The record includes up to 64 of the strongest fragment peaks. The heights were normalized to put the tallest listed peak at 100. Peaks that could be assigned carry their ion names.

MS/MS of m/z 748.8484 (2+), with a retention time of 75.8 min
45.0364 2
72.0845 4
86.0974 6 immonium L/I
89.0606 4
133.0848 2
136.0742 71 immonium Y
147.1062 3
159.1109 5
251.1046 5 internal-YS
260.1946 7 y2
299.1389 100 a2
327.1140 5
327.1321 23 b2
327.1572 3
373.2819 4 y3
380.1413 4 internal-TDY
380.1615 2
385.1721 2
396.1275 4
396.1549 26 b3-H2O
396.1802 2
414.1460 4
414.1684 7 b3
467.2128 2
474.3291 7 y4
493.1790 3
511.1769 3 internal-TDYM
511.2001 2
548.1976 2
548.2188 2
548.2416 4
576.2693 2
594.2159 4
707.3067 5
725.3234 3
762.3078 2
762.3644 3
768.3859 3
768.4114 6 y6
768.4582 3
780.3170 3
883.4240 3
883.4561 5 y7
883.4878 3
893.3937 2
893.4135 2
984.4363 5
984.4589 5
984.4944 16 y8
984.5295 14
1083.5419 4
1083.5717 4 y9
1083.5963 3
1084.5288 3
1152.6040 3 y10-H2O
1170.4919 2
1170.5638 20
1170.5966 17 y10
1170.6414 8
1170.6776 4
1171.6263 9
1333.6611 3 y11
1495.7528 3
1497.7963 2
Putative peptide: YYSVTDYMTLIK (99%)
Mods: none
Elemental formula: C70H105N13O21S
Calculated mass: 1495.7269 Da
Error: -29.8 ppm
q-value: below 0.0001
From protein: Orotate phosphoribosyltransferase (pyrE, A5VHS5)
Position in protein: 170-181
Organism: Limosilactobacillus reuteri
Precursor neutral mass: 1495.682 Da
Order not fixed by the main ion series: Y7-M8, I11-K12

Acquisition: Cells removed by repeated centrifugation and 0.45 µm filtration; vesicles pelleted by ultracentrifugation. Pellets lysed by pressure in n-propanol/ammonium bicarbonate; pressure-cycling trypsin digestion; C18 nano-LC 180 min gradient, TripleTOF 5600 data-dependent MS/MS. Sample conditions: organism: Lactobacillus reuteri; strain: ATCC 23272; material: cell pellet; time: 60 h growth; medium: MRS broth, anaerobic. Enzyme: trypsin. Acquisition instrument: TripleTOF 5600.